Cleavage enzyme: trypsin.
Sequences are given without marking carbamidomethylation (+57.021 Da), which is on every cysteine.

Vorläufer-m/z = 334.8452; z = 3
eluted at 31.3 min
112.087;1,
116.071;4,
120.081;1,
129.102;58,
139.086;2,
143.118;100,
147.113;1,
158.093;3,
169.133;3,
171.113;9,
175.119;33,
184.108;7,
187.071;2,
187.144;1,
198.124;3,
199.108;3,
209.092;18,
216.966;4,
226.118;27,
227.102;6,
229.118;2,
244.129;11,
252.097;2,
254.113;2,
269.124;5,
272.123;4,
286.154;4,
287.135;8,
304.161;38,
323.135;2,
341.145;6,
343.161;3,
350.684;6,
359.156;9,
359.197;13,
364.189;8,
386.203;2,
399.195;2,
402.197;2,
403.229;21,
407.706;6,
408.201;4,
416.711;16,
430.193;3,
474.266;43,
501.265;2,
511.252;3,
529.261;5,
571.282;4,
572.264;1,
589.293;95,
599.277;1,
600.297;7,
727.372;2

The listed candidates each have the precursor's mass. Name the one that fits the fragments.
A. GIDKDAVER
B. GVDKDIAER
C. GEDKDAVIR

A (GIDKDAVER).

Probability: 99%
Fragment matches:
175.12	y1
304.16	y2
403.23	y3
474.27	y4
589.29	y5
359.20	y6++
416.71	y7++
171.11	b2
529.26	b5
600.30	b6
158.09	y1-NH3
286.15	y2-H2O
287.14	y2-NH3
386.20	y3-NH3
571.28	y5-H2O
572.26	y5-NH3
350.68	y6-NH3++
407.71	y7-H2O++
408.20	y7-NH3++
199.11	b4-NH3++
511.25	b5-H2O
143.12	a2
501.27	a5
187.07	internal DA
229.12	internal ID
244.13	internal DK
359.16	internal DKD
430.19	internal DKDA
112.09	imm(R-NH3)